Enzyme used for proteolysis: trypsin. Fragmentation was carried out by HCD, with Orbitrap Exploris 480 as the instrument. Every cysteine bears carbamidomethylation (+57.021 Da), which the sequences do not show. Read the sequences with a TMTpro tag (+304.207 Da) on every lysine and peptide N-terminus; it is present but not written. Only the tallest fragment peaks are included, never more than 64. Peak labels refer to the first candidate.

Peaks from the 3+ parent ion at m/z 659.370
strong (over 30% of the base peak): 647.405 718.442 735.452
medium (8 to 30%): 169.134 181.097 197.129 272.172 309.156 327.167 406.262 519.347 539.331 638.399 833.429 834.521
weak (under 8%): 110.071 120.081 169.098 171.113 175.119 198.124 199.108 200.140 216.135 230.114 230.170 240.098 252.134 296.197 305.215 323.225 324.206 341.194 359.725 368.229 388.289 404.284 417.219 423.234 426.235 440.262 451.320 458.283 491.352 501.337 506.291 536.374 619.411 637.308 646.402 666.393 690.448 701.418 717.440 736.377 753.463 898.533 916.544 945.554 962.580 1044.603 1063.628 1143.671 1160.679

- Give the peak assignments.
  169.098  AP internal
169.134  VP-CO internal
171.113  PT-CO internal
175.119  y1
181.097  PT-H2O internal
197.129  VP internal
199.108  PT internal
230.114  TQ internal
272.172  y2
296.197  VPV internal
305.215  whole tag
309.156  PTQ-H2O internal
327.167  PTQ internal
341.194  y3-H3PO4
368.229  y7-H3PO4 2+
406.262  b1
417.219  y7 2+
426.235  PTQV internal
440.262  y4-H3PO4
491.352  a2
501.337  b2-H2O
519.347  b2
539.331  y5-H3PO4
619.411  a3
637.308  y5
638.399  y6-H3PO4
647.405  b3
690.448  a4
701.418  b4-NH3
718.442  b4
735.452  y7-H3PO4
736.377  y6
833.429  y7
834.521  y8-H3PO4
898.533  b6-H2O
916.544  b6
962.580  y9-H3PO4
1044.603  b7
1063.628  y10-H3PO4
1143.671  b8
1160.679  y11-H3PO4

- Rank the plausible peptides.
  TIQAPTQVPVVVS[Phospho]PR (prob. 0.99)